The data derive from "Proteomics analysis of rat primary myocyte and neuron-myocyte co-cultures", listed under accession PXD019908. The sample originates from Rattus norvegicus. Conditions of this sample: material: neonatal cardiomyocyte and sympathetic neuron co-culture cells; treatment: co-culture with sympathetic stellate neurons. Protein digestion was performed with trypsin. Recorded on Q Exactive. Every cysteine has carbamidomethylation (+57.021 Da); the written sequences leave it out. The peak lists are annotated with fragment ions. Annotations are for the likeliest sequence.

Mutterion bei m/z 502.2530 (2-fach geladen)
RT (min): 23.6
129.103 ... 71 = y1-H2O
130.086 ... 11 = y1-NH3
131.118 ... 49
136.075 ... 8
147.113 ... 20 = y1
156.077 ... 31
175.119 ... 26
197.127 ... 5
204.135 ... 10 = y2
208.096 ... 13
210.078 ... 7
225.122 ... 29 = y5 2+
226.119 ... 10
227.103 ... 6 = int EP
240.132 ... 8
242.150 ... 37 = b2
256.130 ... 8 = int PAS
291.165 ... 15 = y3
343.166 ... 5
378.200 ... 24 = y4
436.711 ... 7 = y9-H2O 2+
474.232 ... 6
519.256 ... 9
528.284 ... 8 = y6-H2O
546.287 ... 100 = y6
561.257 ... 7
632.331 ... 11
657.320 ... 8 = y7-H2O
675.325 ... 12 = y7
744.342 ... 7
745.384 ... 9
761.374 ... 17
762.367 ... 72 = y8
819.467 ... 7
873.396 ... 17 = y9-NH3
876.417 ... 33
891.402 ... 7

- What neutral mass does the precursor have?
  In daltons, 1002.491, from (m/z − 1.00728) × 2.

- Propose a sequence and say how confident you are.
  {"LQSEPASSGK": "90%"}

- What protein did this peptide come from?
  Exosome RNA helicase MTR4 (Mtrex, A0A8I5ZXU0), residues 52 to 61.

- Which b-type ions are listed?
  b2.